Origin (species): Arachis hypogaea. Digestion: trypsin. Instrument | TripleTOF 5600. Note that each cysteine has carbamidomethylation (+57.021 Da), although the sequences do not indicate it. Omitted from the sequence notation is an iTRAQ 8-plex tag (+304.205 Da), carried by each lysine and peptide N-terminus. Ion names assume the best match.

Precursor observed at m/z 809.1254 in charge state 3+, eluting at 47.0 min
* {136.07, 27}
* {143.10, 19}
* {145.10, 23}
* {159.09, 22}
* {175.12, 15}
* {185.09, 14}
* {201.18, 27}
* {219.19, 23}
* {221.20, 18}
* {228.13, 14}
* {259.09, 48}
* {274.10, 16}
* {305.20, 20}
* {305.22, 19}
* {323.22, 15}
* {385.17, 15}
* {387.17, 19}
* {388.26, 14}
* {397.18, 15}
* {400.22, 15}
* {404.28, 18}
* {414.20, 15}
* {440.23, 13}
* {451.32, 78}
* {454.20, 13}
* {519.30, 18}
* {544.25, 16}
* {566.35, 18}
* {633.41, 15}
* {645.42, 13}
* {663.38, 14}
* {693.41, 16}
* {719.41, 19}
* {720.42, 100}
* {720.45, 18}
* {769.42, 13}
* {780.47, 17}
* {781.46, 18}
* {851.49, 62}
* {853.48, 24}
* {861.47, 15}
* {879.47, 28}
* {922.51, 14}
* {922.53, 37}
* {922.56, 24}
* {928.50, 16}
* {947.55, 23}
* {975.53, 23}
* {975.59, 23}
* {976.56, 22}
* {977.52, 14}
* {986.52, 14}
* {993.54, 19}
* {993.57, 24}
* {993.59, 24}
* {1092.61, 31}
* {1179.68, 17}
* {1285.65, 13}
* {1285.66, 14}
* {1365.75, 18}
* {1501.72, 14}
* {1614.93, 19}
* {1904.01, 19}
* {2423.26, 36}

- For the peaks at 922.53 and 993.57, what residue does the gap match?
  It works out to 71.04, which fits alanine (A) (residue mass 71.04).

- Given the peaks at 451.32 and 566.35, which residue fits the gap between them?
  gap=115.03; residue=aspartate (D); residue mass=115.03

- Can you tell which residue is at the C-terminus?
  K, that is, lysine.

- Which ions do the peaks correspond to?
  451.32 = y1, 566.35 = y2, 720.42 = y4, 947.55 = y6, 780.47 = b5, 851.49 = b6, 922.53 = b7, 993.57 = b8, 1179.68 = b10, 1365.75 = b12, 414.20 = internal GEIN, 305.22 = cleaved tag

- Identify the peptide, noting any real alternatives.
  GVTAFAAAVSGEINLPGDK
Reliability: 0.98

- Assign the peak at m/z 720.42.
  What appears at m/z 720.42 is y4, namely the last 4 residues (PGDK), charge 1+.